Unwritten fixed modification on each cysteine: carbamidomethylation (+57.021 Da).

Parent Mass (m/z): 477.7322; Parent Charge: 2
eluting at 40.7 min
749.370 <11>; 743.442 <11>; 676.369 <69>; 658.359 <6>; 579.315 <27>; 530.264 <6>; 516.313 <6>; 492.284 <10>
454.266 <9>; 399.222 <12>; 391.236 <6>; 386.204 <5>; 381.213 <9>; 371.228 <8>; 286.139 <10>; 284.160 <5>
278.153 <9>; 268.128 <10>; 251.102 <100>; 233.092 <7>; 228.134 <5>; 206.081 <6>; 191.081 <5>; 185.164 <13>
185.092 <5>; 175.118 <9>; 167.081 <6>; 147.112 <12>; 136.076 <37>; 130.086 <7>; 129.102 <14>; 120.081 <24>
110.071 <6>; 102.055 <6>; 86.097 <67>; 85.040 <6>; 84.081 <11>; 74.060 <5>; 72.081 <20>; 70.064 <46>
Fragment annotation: 251.102 (a2), 676.369 (y6), 86.097 (Imm-L/I), 70.064 (Imm-P), 136.076 (Imm-Y), 579.315 (y5), 129.102 (y1-H2O), 399.222 (internal-PSTL), 147.112 (y1), 84.081 (Imm-K-NH3), 268.128 (internal-PST-H2O), 492.284 (y4), 286.139 (internal-PST), 278.153 (y2), 130.086 (y1-NH3), 391.236 (y3), 167.081 (internal-PS-H2O), 658.359 (y6-H2O), 530.264 (internal-PSTLM), 74.060 (Imm-T), 185.092 (internal-PS)
Candidates:
- DYPSTLMK, 0.99
Modifications: none; Calculated mass: 953.4528 Da; Precursor error: -3.1 ppm; Bonds covered: 6 of 7; Order not fixed by the main ion series: D1-Y2

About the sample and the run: Species: Schistosoma mansoni. Recorded for this sample: material: esophageal fragment of adult worm; time: adult, 45 days after mouse infection. The sample was digested using trypsin. Source instrument: Q Exactive HF.